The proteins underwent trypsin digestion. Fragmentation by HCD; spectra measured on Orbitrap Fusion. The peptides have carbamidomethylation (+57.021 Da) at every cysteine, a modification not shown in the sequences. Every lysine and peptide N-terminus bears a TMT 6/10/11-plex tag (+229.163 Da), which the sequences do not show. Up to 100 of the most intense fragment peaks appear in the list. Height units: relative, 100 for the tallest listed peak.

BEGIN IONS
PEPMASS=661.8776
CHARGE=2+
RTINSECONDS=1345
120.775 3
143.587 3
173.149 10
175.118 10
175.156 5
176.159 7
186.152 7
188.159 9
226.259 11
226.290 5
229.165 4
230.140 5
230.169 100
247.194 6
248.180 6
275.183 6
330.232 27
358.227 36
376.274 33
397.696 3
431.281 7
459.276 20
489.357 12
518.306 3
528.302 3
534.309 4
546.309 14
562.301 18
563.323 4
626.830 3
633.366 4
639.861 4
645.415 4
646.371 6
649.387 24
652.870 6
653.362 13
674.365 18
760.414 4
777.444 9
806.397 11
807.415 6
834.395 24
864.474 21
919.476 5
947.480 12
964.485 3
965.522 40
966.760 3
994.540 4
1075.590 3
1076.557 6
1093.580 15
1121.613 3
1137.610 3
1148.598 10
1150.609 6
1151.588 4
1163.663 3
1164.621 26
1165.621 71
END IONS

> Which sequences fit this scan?
1) QTSQCLK [0.99]

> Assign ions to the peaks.
230.169: tag ion, 330.232: a1, 358.227: b1, 376.274: y1, 431.281: a2, 459.276: b2, 489.357: y2, 518.306: a3, 528.302: b3-H2O, 546.309: b3, 646.371: a4, 649.387: y3, 652.870: parent-H2O++, 653.362: parent-NH3++, 674.365: b4, 760.414: y4-NH3, 777.444: y4, 806.397: a5, 834.395: b5, 864.474: y5, 919.476: a6, 947.480: b6, 965.522: y6

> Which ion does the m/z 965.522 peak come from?
At m/z 965.522 the ion is y6, which denotes the last 6 residues (TSQCLK), charge 1+.

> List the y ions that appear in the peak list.
y1, y2, y3, y4, y5 and y6.

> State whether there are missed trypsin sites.
Missed sites: 0.